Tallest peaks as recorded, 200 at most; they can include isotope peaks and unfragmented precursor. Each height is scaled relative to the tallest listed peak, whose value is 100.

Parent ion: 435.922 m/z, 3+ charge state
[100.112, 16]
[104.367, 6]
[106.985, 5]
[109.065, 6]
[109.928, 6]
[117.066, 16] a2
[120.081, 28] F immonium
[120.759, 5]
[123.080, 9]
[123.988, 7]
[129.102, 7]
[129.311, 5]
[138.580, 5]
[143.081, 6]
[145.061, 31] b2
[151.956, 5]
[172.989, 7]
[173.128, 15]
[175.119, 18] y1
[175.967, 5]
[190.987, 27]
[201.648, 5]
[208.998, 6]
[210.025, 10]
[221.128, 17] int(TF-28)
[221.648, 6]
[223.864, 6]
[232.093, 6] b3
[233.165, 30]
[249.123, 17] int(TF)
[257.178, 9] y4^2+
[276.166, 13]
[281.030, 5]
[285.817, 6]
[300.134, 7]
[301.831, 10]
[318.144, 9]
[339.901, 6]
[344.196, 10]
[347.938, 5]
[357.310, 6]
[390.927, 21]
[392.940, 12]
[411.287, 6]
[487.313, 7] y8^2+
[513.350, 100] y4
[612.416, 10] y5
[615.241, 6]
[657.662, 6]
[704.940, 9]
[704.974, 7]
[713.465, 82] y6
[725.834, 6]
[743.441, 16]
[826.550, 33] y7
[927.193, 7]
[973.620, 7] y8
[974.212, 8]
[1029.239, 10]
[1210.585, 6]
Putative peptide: SGSTFITVPLKR, very strong, 99%
Intensity explained: 49%
Backbone bonds with an ion: 8 of 11
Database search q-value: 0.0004
Protein match: Ferredoxin--NADP reductase (petH, Q55318)
Residues: 44-55
Observed mass: 1304.744 Da
Stretches of unproven order: S1-G2, P9-K11

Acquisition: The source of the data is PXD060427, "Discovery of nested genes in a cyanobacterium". The biological source of the sample is Synechocystis sp. PCC 6803. Experimental condition: strain: PCC 6803 wild type; material: cells; genotype: wild type carrying rhamnose-inducible FLAG-tagged protein plasmid; medium: CD medium, high-density cultivation; time: 24 h after rhamnose induction; extract: anti-FLAG co-immunoprecipitation eluate. Proteins were subjected to digestion with trypsin. The measurements were made on Q Exactive HF. Fragment m/z values are singly charged equivalents where a charge could be assigned, and as recorded otherwise.